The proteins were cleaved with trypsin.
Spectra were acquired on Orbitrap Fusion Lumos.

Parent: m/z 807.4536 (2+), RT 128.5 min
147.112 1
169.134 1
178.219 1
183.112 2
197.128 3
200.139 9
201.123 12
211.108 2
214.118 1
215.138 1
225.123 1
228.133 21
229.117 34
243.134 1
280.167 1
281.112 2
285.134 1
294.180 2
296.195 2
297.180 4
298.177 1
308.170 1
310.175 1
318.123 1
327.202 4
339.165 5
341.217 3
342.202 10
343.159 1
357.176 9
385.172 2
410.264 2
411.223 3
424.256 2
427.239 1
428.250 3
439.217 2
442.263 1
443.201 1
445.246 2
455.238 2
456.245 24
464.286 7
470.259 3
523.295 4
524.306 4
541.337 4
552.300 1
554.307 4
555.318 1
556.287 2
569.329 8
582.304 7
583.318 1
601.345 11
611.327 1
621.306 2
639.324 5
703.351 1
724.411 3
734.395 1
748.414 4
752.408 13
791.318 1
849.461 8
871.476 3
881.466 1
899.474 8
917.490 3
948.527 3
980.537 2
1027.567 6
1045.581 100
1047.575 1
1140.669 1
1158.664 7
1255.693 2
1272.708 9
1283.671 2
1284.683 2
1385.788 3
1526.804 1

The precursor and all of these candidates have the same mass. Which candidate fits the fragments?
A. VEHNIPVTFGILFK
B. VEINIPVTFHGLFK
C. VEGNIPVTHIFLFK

Answer: B

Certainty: 99%
Assignments: y1 at 147.11 | internal-PV-CO at 169.13 | internal-PV at 197.13 | internal-IN-CO at 200.14 | a2 at 201.12 | b2-H2O at 211.11 | internal-EI-CO at 215.14 | internal-EI-H2O at 225.12 | internal-IN at 228.13 | b2 at 229.12 | internal-EI at 243.13 | internal-PVT-H2O at 280.17 | internal-FH at 285.13 | y2 at 294.18 | internal-PVT at 298.18 | internal-HGL at 308.17 | internal-EIN-H2O at 339.17 | internal-INI at 341.22 | b3 at 342.20 | internal-EIN at 357.18 | internal-NIPV at 424.26 | a4 at 428.25 | b4-NH3 at 439.22 | internal-TFHG at 443.20 | internal-PVTF at 445.25 | internal-FHGL at 455.24 | b4 at 456.25 | y4 at 464.29 | internal-EINI at 470.26 | y9++ at 523.30 | a5 at 541.34 | b5-NH3 at 552.30 | b5 at 569.33 | internal-PVTFH at 582.30 | y5 at 601.35 | internal-PVTFHG at 639.32 | y6 at 748.41 | y7 at 849.46 | y8 at 948.53 | y9-H2O at 1027.57 | y9 at 1045.58 | y10 at 1158.66 | y11 at 1272.71 | y12 at 1385.79